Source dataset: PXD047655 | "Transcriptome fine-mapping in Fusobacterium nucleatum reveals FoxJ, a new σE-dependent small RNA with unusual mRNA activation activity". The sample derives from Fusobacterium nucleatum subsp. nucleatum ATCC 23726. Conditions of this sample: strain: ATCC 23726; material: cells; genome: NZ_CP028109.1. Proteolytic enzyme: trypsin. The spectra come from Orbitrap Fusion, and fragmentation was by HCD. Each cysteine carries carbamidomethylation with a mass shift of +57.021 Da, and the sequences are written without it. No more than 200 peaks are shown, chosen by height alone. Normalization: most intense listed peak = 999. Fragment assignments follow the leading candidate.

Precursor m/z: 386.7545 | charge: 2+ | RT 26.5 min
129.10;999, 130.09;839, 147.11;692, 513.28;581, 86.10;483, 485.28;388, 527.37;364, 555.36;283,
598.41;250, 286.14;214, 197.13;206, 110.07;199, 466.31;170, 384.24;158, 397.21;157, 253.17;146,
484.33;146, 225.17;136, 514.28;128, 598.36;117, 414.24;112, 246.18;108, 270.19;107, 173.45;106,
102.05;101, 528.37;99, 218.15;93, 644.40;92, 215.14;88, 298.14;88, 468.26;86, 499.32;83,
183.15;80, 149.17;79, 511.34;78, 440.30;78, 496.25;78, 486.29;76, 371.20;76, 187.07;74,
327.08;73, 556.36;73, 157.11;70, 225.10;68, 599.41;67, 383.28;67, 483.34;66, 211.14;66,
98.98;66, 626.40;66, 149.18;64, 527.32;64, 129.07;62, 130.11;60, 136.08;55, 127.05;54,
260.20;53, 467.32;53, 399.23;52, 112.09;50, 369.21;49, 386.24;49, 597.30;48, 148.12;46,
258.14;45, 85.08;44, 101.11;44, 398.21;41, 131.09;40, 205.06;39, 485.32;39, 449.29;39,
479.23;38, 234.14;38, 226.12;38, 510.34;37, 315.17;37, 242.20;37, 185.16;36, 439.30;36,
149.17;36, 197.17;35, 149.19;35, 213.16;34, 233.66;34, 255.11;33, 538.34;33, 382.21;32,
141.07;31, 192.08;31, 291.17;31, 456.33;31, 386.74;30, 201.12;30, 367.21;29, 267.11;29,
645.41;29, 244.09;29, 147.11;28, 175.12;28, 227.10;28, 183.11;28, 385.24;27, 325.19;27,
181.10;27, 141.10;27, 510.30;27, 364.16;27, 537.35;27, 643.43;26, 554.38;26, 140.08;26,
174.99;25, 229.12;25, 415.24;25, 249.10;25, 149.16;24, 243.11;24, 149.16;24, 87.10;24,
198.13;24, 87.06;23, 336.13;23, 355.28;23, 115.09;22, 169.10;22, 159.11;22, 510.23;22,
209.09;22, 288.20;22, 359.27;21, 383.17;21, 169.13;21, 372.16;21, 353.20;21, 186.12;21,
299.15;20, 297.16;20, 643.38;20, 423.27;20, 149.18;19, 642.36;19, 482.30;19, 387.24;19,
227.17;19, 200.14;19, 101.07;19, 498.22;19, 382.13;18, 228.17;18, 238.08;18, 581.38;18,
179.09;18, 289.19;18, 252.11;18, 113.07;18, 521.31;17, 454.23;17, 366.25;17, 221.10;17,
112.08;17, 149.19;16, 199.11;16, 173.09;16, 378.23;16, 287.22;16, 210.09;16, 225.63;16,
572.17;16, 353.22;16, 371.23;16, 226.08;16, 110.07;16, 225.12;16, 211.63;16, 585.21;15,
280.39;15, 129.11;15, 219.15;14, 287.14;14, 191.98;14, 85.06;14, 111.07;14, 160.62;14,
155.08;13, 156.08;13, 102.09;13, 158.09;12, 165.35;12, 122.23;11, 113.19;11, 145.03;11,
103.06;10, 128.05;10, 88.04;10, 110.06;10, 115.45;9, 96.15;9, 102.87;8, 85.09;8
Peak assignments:
147.11 → y(1)
218.15 → y(2)
289.19 → y(3)
270.19 → b(2)
383.28 → b(3)
484.33 → b(4)
555.36 → b(5)
626.40 → b(6)
129.10 → y(1)-18
130.09 → y(1)-17
200.14 → y(2)-18
201.12 → y(2)-17
253.17 → b(2)-17
366.25 → b(3)-17
466.31 → b(4)-18
233.66 → b(4)-18^2+
537.35 → b(5)-18
538.34 → b(5)-17
129.11 → a(1)
242.20 → a(2)
355.28 → a(3)
456.33 → a(4)
527.37 → a(5)
598.41 → a(6)
86.10 → Imm-L/I
101.11 → Imm-K
112.09 → Imm-R-17
87.10 → Imm-L/I M+1
130.11 → y(1)-18 M+1
131.09 → y(1)-17 M+1
148.12 → y(1) M+1
219.15 → y(2) M+1
467.32 → b(4)-18 M+1
485.32 → b(4) M+1
528.37 → a(5) M+1
556.36 → b(5) M+1
599.41 → a(6) M+1
ID: RILTAAK
Est. probability: 99%
Modified residues: none | Formula: C34H65N11O9 | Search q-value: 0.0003 | From protein: Imidazolonepropionase (hutI, D5RBK1) | Protein positions: 233-239 | Organism: Fusobacterium nucleatum | Precursor neutral mass: 771.494 Da